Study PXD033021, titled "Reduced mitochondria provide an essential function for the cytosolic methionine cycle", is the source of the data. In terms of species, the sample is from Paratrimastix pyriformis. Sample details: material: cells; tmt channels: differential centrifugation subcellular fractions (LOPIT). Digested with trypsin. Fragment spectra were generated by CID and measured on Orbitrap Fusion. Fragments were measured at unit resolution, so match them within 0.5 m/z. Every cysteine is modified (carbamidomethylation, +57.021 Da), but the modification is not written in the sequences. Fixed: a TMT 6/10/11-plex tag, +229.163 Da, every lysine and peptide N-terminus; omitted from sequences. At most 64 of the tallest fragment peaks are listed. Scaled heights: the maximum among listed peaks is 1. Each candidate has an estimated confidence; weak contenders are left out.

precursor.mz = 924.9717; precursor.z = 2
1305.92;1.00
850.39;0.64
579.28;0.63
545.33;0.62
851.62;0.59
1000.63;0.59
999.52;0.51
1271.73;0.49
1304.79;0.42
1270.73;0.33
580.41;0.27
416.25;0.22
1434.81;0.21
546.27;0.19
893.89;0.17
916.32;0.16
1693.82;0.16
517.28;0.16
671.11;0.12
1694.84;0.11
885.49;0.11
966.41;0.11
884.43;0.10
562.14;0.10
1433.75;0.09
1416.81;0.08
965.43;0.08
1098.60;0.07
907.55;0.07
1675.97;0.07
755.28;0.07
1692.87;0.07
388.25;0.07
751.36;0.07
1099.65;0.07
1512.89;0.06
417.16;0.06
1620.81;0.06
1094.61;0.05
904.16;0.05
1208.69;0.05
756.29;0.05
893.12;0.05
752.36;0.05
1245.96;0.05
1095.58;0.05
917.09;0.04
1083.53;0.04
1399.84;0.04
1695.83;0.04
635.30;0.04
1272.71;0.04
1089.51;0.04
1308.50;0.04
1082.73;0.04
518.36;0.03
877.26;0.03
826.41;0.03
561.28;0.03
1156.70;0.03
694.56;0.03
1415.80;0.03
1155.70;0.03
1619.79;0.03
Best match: WEPIEDVGDQIYR
Match probability: 99%
Modifications: only the fixed ones
Chemical formula: C81[13C]4H126N19[15N]O26
Calculated mass: 1847.9257 Da
Error: +1.7 ppm
Share of listed intensity explained: 52%
Backbone bonds with an ion: 8 of 12
Order not fixed by the main ion series: P3-I4, Q10-R13
Assigned peaks: 850.39 (y7); 579.28 (y4); 545.33 (b2); 999.52 (b6); 1304.79 (y11); 1270.73 (b9); 580.41 (y4 M+1); 416.25 (b1); 546.27 (b2 M+1); 916.32 (prec-18(2+)); 517.28 (a2); 884.43 (b5); 562.14 (y4-17); 1433.75 (y12); 1416.81 (y12-17); 965.43 (y8); 1098.60 (b7); 755.28 (b4); 388.25 (a1); 751.36 (y6); 1099.65 (b7 M+1); 417.16 (b1 M+1); 1094.61 (y9); 561.28 (y4-18); 694.56 (y5); 1415.80 (y12-18); 1155.70 (b8)